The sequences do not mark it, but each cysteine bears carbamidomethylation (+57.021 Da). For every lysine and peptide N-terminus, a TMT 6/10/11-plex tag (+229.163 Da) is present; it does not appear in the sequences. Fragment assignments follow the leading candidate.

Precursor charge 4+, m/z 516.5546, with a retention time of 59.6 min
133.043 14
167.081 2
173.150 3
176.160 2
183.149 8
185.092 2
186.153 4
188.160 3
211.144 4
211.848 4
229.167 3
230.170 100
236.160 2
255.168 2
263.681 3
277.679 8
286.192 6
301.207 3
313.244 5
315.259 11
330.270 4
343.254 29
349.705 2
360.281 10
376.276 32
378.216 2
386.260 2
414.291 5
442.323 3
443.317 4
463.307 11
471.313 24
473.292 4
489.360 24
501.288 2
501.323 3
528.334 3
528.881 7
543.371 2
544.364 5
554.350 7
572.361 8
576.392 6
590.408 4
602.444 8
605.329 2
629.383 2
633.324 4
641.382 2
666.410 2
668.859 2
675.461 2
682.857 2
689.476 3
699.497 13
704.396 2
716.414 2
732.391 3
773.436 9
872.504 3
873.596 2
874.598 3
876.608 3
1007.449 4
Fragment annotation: 376.276 -> y(1) +K, 489.360 -> y(2) +L, 602.444 -> y(3) +L, 699.497 -> y(4) +P, 528.881 -> y(5)++ +K, 666.410 -> y(7)++ +CD, 343.254 -> b(1) +L, 471.313 -> b(2) +Q, 572.361 -> b(3) +T, 732.391 -> b(4) +C, 1007.449 -> b(6) +CD, 682.857 -> b(7)++ +K, 554.350 -> b(3)-H2O, 315.259 -> a(1), 443.317 -> a(2), 544.364 -> a(3), 704.396 -> a(4), 633.324 -> internal-CDK, 133.043 -> immonium C(cam), 230.170 -> whole tag
Leading candidate: LQTCCDKPLLK (prob. 0.99)
Modifications: only the fixed ones
Error: +0.3 ppm
Share of listed intensity explained: 66%
Protein: Albumin (Alb, P07724)
Species: Mus musculus
Residues whose order the peaks leave open: C5-D6

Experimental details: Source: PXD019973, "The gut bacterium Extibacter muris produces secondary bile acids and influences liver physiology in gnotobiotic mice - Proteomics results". The sample material stems from Mus musculus. Liver lysed in urea/CHAPS buffer, desalted, TMT-10-plex labelled; nano-UPLC (C18, 150 min gradient) on Q Exactive HF; search against mouse UniProt in ProteomeDiscoverer 2.2. The sample: material: liver. The peptides come from proteins digested with trypsin. Spectra were acquired on Q Exactive HF.